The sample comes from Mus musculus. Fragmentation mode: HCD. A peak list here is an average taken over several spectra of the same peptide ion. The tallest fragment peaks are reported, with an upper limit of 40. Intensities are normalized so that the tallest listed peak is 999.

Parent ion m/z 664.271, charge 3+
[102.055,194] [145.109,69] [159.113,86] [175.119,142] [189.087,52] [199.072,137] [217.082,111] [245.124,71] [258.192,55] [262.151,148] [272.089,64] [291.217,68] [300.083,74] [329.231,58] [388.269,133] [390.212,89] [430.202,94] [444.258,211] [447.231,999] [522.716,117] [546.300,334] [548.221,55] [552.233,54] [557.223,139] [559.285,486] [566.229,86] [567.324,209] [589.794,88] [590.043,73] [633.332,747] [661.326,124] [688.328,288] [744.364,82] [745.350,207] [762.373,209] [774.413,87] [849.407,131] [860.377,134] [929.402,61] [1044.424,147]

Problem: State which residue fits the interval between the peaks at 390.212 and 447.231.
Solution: A residue mass of 57.021, that of glycine (G), matches the observed gap of 57.019.

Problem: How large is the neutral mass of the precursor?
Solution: Taking the proton mass 1.00728 off the m/z and then multiplying by 3 gives 1989.791 Da.

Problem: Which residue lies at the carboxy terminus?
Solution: R (arginine).

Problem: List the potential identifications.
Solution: [iTRAQ4plex]-LADDEGDS[Phospho]DSESVGQSR 0.99

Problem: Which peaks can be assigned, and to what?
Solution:
y(1) 175.119
y(2) 262.151
y(3) 390.212
y(4) 447.231
y(5) 546.300
y(6) 633.332
y(7) 762.373
y(8) 849.407
b(1) 258.192
b(2) 329.231
b(3) 444.258
b(4) 559.285
b(5) 688.328
b(6) 745.350
b(7) 860.377
y(2)-NH3 245.124
y(4)-NH3 430.202
y(7)-H2O 744.364
b(8)-H3PO4 929.402
b(9)-H3PO4 1044.424
internal-SE-CO 189.087
internal-SE-H2O 199.072
internal-SE 217.082
immonium E 102.055
tag ion 145.109

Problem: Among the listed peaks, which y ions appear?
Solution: y1, y2, y3, y4, y5, y6, y7 and y8.

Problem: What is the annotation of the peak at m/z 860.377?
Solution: The m/z 860.377 peak is b(7), meaning the first 7 residues (LADDEGD), charge 1+.